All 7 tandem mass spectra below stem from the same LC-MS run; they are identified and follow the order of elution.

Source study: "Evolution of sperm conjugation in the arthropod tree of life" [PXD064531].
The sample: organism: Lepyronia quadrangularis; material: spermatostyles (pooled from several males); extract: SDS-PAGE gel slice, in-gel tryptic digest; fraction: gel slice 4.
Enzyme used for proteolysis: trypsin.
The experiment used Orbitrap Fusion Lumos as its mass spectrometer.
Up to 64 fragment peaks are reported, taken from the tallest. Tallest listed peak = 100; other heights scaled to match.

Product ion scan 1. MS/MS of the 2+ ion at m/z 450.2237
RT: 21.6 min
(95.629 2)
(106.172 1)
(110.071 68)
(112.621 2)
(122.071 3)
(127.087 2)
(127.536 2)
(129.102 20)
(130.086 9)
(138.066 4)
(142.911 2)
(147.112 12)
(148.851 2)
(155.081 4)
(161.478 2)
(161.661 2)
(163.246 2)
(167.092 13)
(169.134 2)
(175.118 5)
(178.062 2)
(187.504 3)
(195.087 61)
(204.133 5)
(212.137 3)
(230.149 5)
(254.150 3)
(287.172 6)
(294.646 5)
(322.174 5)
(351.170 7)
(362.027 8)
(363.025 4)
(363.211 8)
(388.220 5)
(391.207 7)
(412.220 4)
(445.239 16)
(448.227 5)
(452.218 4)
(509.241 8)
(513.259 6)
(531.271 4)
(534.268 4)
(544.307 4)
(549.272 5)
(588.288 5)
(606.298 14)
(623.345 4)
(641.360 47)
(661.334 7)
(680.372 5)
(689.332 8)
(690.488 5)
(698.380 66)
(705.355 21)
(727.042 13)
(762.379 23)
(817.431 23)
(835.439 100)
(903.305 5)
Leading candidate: HGPVGTGM(ox)K
Estimated confidence: almost certain, 99%
Mods: oxidation on M8
Formula: C37H62N12O12S
Mass error: -0.3 ppm
From protein: NADH dehydrogenase [ubiquinone] 1 beta subcomplex subunit 10 (g.48719, A0A1B6G6T3)
Assignments:
- 110.071: imm. H
- 129.102: y1-H2O+
- 130.086: y1-NH3+
- 147.112: y1+
- 167.092: a2+
- 195.087: b2+
- 230.149: y2-CH4SO+
- 254.150: internal GPV
- 287.172: y3-CH4SO+
- 294.646: b7-H2O++
- 351.170: y3+
- 363.211: a4+
- 388.220: y4-CH4SO+
- 391.207: b4+
- 412.220: internal PVGTG
- 445.239: y5-CH4SO+
- 448.227: b5+
- 452.218: y4+
- 509.241: y5+
- 531.271: b6-H2O+
- 544.307: y6-CH4SO+
- 549.272: b6+
- 588.288: b7-H2O+
- 606.298: b7+
- 641.360: y7-CH4SO+
- 689.332: b8-CH4SO+
- 698.380: y8-CH4SO+
- 705.355: y7+
- 762.379: y8+

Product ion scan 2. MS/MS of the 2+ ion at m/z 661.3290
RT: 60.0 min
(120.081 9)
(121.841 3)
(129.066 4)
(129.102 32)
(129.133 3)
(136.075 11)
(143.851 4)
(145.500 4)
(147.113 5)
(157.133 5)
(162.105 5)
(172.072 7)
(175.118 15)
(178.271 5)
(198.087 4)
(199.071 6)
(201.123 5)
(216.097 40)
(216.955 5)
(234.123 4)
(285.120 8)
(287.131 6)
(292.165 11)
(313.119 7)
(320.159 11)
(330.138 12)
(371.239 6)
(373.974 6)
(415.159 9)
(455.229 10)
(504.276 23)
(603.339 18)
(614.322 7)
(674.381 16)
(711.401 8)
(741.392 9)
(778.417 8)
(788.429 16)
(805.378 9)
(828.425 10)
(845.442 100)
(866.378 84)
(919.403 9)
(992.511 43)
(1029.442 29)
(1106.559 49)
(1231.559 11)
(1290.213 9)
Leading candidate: TNNFGNAVSLER
Estimated confidence: almost certain, 99%
Mods: none
Formula: C55H88N18O20
Mass error: +0.9 ppm
From protein: Large ribosomal subunit protein eL22 (g.14614, A0A1B6FU51)
Assignments:
- 120.081: imm. F
- 172.072: internal GN
- 175.118: y1+
- 198.087: b2-H2O+
- 199.071: b2-NH3+
- 201.123: internal SL
- 216.097: b2+
- 287.131: y2-NH3+
- 313.119: b3-NH3+
- 330.138: b3+
- 504.276: y4+
- 603.339: y5+
- 674.381: y6+
- 788.429: y7+
- 828.425: y8-NH3+
- 845.442: y8+
- 992.511: y9+
- 1106.559: y10+

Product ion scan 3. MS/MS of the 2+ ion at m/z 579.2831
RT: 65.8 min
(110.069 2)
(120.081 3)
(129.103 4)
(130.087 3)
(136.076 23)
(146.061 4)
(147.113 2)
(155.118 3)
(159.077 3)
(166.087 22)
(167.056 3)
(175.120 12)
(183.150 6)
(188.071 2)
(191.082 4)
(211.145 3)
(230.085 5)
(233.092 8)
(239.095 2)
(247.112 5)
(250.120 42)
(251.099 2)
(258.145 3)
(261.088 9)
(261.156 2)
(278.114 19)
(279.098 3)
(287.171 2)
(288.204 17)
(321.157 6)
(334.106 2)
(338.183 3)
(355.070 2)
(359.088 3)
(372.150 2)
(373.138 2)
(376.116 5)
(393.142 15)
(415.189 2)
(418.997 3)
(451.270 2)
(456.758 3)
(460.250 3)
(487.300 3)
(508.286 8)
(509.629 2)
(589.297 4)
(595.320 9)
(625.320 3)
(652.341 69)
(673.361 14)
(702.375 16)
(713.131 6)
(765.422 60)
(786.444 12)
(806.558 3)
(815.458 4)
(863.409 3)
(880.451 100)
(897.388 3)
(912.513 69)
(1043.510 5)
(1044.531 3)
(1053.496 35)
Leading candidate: NYDLGTGVYR
Estimated confidence: almost certain, 99%
Mods: none
Formula: C51H76N14O17
Mass error: +0.3 ppm
From protein: 60S ribosomal protein L6 (g.17673, A0A1B6G4Q2)
Assignments:
- 136.076: imm. Y
- 159.077: internal GT
- 175.120: y1+
- 250.120: a2+
- 258.145: internal TGV
- 261.088: b2-NH3+
- 278.114: b2+
- 279.098: internal YD
- 321.157: y2-NH3+
- 338.183: y2+
- 376.116: b3-NH3+
- 393.142: b3+
- 595.320: y5+
- 652.341: y6+
- 765.422: y7+
- 880.451: y8+
- 1043.510: y9+

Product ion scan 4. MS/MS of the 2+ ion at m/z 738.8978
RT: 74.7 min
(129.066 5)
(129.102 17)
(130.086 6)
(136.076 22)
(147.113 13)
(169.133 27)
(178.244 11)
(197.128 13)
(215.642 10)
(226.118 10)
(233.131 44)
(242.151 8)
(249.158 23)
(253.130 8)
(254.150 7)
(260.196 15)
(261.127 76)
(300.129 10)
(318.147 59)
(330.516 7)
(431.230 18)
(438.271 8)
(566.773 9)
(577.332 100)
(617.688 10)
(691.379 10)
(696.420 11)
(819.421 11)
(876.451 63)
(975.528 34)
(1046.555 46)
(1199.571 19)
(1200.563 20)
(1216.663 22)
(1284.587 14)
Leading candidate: M(ox)LGIAVGQNPGYLK
Estimated confidence: almost certain, 99%
Mods: oxidation on M1
Formula: C66H109N17O19S
Mass error: +0.3 ppm
Assignments:
- 129.102: y1-H2O+
- 130.086: y1-NH3+
- 136.076: imm. Y
- 147.113: y1+
- 197.128: b2-CH4SO+
- 233.131: a2+
- 242.151: internal GIA
- 254.150: b3-CH4SO+
- 260.196: y2+
- 261.127: b2+
- 300.129: internal GQN
- 318.147: b3+
- 431.230: b4+
- 438.271: b5-CH4SO+
- 577.332: y5+
- 691.379: y6+
- 819.421: y7+
- 876.451: y8+
- 975.528: y9+
- 1046.555: y10+
- 1199.571: b12-H2O+
- 1200.563: b12-NH3+
- 1216.663: y12+

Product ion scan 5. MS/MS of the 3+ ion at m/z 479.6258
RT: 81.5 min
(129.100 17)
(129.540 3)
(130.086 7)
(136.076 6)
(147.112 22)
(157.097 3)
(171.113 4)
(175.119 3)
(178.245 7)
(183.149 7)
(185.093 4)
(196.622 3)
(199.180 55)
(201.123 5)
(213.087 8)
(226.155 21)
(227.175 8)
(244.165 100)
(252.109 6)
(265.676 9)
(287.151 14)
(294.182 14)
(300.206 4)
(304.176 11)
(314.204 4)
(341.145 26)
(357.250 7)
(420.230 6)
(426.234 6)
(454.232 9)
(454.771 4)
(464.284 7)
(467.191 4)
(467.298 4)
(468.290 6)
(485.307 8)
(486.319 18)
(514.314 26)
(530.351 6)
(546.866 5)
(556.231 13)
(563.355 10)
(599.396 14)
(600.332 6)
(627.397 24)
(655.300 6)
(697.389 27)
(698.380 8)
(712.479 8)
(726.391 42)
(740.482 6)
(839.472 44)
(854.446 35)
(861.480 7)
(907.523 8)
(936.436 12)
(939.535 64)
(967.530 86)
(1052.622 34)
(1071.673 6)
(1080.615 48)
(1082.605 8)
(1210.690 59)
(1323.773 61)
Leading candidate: ILFRPVPEQLPK
Estimated confidence: almost certain, 99%
Mods: none
Formula: C69H113N17O16
Mass error: +0.3 ppm
From protein: Prohibitin (g.24277, A0A1B6G636)
Assignments:
- 129.100: y1-H2O+
- 130.086: y1-NH3+
- 147.112: y1+
- 199.180: a2+
- 226.155: y2-H2O+
- 227.175: b2+
- 244.165: y2+
- 265.676: b4++
- 294.182: internal PVP
- 314.204: b5++
- 357.250: y3+
- 454.232: internal VPEQ
- 467.298: y4-H2O+
- 485.307: y4+
- 514.314: internal LFRP
- 530.351: b4+
- 627.397: b5+
- 907.523: y8+
- 1052.622: a9+
- 1080.615: b9+
- 1210.690: y10+
- 1323.773: y11+

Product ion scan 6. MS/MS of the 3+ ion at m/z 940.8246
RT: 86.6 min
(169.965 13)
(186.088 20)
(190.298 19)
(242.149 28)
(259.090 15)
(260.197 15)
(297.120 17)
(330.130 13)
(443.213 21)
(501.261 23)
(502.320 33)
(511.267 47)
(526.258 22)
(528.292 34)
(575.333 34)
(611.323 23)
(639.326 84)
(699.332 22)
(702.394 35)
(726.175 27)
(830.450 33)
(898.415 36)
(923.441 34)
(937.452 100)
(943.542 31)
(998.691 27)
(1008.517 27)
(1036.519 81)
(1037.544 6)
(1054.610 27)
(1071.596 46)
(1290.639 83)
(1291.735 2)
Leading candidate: IM(ox)IHQPSGGVQGQATDIQIQAEEIIK
Estimated confidence: highly likely, 90%
Mods: oxidation on M2
Formula: C121H202N34O41S
Mass error: +1.1 ppm
From protein: ATP-dependent Clp protease proteolytic subunit (g.15580, A0A1B6EX21)
Assignments:
- 186.088: internal QG
- 242.149: internal IQ
- 259.090: internal EE
- 260.197: y2+
- 330.130: internal AEE
- 443.213: internal AEEI
- 502.320: y4+
- 511.267: b4+
- 526.258: internal PSGGVQ
- 639.326: b5+
- 702.394: y6+
- 830.450: y7+
- 937.452: b9+
- 943.542: y8+
- 1036.519: b10+
- 1071.596: y9+

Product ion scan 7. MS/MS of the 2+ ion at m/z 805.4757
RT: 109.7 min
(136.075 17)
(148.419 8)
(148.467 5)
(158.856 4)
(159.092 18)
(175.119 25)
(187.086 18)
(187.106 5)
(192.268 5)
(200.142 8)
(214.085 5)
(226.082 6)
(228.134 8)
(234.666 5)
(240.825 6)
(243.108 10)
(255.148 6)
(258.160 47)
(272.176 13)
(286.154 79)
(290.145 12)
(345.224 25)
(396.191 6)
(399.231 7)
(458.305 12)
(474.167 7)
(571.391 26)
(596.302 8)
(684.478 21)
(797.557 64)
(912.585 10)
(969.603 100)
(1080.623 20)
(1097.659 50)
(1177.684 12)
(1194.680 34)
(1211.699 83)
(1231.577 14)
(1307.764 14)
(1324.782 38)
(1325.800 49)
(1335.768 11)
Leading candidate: VWINQGDIILIGLR
Estimated confidence: almost certain, 99%
Mods: none
Formula: C75H124N20O19
Mass error: +1.0 ppm
Assignments:
- 159.092: imm. W
- 175.119: y1+
- 228.134: internal IN
- 243.108: internal NQ
- 258.160: a2+
- 286.154: b2+
- 345.224: y3+
- 458.305: y4+
- 571.391: y5+
- 684.478: y6+
- 797.557: y7+
- 912.585: y8+
- 969.603: y9+
- 1080.623: y10-NH3+
- 1097.659: y10+
- 1194.680: y11-NH3+
- 1211.699: y11+
- 1307.764: y12-NH3+
- 1324.782: y12+